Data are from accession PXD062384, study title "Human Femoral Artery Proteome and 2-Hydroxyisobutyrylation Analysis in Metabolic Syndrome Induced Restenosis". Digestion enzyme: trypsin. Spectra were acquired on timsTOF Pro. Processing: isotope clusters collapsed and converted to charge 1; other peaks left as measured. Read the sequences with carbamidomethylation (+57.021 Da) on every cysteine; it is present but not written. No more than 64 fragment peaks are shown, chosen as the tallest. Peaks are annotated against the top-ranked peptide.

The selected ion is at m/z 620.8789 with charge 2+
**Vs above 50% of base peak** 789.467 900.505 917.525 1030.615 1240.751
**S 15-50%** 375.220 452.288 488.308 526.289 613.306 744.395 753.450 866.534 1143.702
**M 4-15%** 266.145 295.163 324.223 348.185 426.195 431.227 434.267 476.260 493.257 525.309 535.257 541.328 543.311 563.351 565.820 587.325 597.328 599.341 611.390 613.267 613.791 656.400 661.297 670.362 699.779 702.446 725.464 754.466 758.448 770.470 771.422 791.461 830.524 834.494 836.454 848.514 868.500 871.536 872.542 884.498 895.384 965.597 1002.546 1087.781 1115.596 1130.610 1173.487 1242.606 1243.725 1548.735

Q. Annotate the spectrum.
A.
y3 +VEK 375.220
y4 +I 488.308
y6 +TI 702.446
y7 +S 789.467
y8 +Q 917.525
y9 +L 1030.615
y10 +L 1143.702
b3 +PLL 324.223
b4 +Q 452.288
b7 +STI 753.450
b8 +I 866.534
b9 +V 965.597
y8-NH3 900.505
y10-H2O 2+ 563.351
b8-H2O 848.514
precursor 1240.751

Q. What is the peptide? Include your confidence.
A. PLLQSTIIVEK (99%)

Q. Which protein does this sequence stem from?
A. Exocyst complex component 4 (EXOC4, Q96A65), residues 575 to 585.